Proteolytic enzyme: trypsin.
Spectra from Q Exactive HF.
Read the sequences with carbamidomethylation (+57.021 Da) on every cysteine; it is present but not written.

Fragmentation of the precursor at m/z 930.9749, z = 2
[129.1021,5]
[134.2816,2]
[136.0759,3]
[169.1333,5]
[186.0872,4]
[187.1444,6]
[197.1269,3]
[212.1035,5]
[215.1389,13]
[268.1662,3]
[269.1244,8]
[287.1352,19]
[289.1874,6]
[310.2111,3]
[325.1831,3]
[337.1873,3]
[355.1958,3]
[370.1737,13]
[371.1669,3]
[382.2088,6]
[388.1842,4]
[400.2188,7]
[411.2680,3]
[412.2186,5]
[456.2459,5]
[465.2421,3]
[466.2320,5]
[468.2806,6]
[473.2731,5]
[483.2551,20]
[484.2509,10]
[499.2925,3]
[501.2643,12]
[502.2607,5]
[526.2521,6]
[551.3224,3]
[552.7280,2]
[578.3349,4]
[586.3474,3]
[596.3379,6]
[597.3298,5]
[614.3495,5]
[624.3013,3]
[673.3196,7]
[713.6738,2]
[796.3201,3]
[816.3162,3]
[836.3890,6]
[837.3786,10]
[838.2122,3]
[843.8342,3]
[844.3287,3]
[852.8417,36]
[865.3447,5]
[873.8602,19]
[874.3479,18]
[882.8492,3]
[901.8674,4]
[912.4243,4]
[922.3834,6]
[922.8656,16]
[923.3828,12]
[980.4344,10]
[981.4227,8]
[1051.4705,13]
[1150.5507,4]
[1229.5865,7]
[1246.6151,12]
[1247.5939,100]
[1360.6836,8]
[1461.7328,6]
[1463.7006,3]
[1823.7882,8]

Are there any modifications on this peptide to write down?
Yes. Modification entry: deamidation on N14.

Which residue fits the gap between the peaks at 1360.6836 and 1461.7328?
The gap is 101.0492, which matches threonine (T), residue mass 101.0477.

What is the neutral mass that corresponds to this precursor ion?
Mass (neutral) 1859.935 Da, computed as (m/z − 1.00728) × 2.

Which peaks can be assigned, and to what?
526.2521 y(4) | 673.3196 y(5) | 836.3890 y(6) | 980.4344 y(8) | 1051.4705 y(9) | 1150.5507 y(10) | 1247.5939 y(11) | 624.3013 y(11)^2 | 1360.6836 y(12) | 1461.7328 y(13) | 215.1389 b(2) | 400.2188 b(4) | 501.2643 b(5) | 614.3495 b(6) | 129.1021 y(1)-H2O | 1229.5865 y(11)-H2O | 197.1269 b(2)-H2O | 382.2088 b(4)-H2O | 483.2551 b(5)-H2O | 596.3379 b(6)-H2O | 597.3298 b(6)-NH3 | 187.1444 a(2) | 473.2731 a(5) | 186.0872 internal-GQ | 268.1662 internal-PVA | 269.1244 internal-TGQ-H2O | 287.1352 internal-TGQ | 310.2111 internal-IPV | 388.1842 internal-TGQT | 412.2186 internal-PVAGS | 136.0759 Imm-Y

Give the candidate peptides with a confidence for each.
ITGQTIPVAGSYFN(+0.98)YTK
Estimated confidence: probable
Next best: none in contention

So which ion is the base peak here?
The annotation at m/z 1247.5939 is y(11), which stands for the last 11 residues (PVAGSYFNYTK), charge 1+.